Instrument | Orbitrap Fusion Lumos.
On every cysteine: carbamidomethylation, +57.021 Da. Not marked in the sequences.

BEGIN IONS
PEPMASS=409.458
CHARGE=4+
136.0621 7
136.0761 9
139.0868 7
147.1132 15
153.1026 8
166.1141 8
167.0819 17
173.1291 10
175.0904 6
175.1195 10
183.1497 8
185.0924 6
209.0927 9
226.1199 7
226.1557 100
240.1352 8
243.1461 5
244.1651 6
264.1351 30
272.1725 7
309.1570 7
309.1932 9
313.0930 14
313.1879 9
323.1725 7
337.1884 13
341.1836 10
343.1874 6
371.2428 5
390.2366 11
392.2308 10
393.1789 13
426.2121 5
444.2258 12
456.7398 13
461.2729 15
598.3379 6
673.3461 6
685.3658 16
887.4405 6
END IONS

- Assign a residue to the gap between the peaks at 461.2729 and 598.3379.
  Observed difference: 137.0650. Matching residue: histidine (H). Residue mass: 137.0589.

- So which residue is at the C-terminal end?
  Residue: lysine (K).

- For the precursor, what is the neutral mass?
  The value is 1633.803 Da, the product of (m/z − 1.00728) and 4.

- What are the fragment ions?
  147.1132 (y1); 226.1199 (b2-NH3); 243.1461 (b2); 343.1874 (y7++); 371.2428 (b3); 390.2366 (y4); 444.2258 (y9++); 461.2729 (y5); 598.3379 (y6); 685.3658 (y7); 887.4405 (y9)

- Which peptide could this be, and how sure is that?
    NKKS(ph)PLAMSHASGVK: 0.99

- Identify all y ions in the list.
  y1, y4, y5, y6, y7 and y9.